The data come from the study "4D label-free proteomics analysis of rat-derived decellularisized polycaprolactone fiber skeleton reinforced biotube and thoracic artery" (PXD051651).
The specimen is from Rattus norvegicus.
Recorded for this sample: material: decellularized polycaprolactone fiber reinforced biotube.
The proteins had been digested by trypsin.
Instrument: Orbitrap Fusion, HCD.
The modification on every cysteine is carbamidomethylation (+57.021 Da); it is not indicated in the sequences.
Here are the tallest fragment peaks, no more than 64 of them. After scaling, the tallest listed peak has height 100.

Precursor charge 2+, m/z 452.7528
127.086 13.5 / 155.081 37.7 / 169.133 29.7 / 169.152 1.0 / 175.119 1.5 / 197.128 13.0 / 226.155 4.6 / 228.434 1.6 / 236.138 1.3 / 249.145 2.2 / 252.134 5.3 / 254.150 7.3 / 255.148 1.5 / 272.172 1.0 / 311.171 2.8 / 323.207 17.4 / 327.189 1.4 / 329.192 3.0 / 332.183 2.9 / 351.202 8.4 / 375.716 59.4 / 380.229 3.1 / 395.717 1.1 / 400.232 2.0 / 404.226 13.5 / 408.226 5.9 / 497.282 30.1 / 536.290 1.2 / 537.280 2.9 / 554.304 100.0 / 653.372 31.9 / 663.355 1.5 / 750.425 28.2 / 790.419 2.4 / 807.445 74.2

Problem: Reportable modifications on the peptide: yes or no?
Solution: None to report.

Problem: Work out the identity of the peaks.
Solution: 127.09 a_2+; 155.08 b_2+; 169.13 PV-CO internal; 175.12 y_1+; 197.13 PV internal; 249.15 y_5++; 252.13 b_3+; 254.15 GPV internal; 255.15 y_2-NH3+; 272.17 y_2+; 311.17 GPVG internal; 323.21 a_4+; 327.19 y_7++; 329.19 y_3+; 351.20 b_4+; 375.72 y_8++; 380.23 a_5+; 395.72 y_9-NH3++; 400.23 y_4+; 404.23 y_9++; 408.23 b_5+; 497.28 y_5+; 537.28 y_6-NH3+; 554.30 y_6+; 653.37 y_7+; 750.43 y_8+; 790.42 y_9-NH3+; 807.45 y_9+

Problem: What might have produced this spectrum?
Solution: PGPVGPAGPR
Confidence: 99%

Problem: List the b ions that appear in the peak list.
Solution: b2, b3, b4 and b5.

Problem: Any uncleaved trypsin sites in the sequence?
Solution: Count: 0.

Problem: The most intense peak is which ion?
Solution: The signal at m/z 554.304 corresponds to y_6+, namely the last 6 residues (GPAGPR), charge 1+.

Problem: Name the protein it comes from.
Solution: Collagen alpha-2(I) chain (Col1a2, P02466), residues 1050 to 1059.